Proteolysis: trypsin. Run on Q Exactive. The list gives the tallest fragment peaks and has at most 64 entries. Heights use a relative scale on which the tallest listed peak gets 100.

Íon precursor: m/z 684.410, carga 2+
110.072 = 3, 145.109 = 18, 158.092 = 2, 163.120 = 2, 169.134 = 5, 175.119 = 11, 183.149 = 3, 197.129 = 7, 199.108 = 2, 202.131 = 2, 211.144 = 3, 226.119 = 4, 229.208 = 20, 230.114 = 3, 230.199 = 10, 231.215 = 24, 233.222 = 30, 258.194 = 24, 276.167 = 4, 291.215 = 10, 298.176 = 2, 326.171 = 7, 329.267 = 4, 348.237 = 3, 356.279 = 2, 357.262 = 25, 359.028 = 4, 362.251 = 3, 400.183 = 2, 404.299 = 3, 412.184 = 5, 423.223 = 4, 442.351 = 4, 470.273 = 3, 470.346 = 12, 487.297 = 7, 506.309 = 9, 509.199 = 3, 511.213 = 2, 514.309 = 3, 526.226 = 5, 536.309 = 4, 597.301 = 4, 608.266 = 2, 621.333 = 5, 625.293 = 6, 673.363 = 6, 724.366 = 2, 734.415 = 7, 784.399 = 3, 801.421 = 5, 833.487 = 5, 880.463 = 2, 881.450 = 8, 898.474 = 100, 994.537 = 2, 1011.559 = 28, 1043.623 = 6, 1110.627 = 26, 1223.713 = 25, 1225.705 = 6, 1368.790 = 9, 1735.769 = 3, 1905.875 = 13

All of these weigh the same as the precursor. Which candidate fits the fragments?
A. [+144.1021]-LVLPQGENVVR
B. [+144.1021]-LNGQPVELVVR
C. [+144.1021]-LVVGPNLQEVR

A
The matched b and y ions number 10 for A, 3 for B and 5 for C.

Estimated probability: 99%
Fragment assignments: y1 (175.119), y4 (487.297), y6 (673.363), y7 (801.421), y8 (898.474), y9 (1011.559), y10 (1110.627), b1 (258.194), b2 (357.262), b3 (470.346), y1-NH3 (158.092), y4-NH3 (470.273), y7-NH3 (784.399), y8-H2O (880.463), y8-NH3 (881.450), y9-NH3 (994.537), a1 (230.199), a2 (329.267), a3 (442.351), LP-CO internal (183.149), LP internal (211.144), PQ internal (226.119), GENV internal (400.183), PQGE internal (412.184), PQGEN internal (526.226), PQGENV internal (625.293), whole tag (145.109)